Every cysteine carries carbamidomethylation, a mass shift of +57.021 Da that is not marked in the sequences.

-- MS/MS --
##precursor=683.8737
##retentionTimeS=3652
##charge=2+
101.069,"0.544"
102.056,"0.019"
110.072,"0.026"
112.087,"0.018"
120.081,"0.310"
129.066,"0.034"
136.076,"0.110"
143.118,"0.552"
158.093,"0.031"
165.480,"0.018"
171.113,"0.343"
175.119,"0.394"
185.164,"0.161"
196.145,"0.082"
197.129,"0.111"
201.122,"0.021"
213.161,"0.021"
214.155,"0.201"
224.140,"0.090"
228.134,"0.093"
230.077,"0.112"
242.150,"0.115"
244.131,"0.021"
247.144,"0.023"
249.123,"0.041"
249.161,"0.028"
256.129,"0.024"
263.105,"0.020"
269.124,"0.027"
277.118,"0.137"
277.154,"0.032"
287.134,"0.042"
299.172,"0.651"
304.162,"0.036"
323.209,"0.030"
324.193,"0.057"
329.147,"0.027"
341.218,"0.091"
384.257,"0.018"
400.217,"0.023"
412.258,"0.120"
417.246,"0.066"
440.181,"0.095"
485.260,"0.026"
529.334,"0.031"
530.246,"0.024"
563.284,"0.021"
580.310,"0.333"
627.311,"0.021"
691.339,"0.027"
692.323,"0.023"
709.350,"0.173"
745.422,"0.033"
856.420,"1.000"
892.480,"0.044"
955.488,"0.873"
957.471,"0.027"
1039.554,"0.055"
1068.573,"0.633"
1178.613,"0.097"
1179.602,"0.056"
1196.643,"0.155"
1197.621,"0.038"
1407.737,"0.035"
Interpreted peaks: 175.12 y1+, 304.16 y2+, 417.25 y3+, 580.31 y4+, 709.35 y5+, 856.42 y6+, 955.49 y7+, 1068.57 y8+, 1196.64 y9+, 171.11 b2+, 299.17 b3+, 412.26 b4+, 158.09 y1-NH3+, 287.13 y2-NH3+, 400.22 y3-NH3+, 563.28 y4-NH3+, 691.34 y5-H2O+, 692.32 y5-NH3+, 1178.61 y9-H2O+, 1179.60 y9-NH3+, 143.12 a2+, 185.16 int LV-CO, 213.16 int LV, 214.16 int QL-CO, 228.13 int VQ, 242.15 int QL, 247.14 int VF, 249.12 int FE-CO, 249.16 int YL-CO, 277.12 int FE, 277.15 int YL, 341.22 int VQL, 440.18 int FEY, 101.07 Imm-Q, 102.06 Imm-E, 112.09 Imm-R-NH3, 120.08 Imm-F, 136.08 Imm-Y
Assignment: AVQLVFEYLER [almost certain, 99%]
Chemical formula: C64H99N15O18
Error: +2.6 ppm
Intensity explained: 88%
Backbone bonds with an ion: 9 of 10
Neutral mass: 1365.733 Da
Order taken from the database: A1-V2

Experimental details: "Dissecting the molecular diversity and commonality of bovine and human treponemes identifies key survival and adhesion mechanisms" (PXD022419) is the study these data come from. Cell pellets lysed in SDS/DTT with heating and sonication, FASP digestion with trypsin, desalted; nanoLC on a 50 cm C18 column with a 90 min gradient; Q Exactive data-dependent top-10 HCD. The protease here was trypsin. Measured on Q Exactive.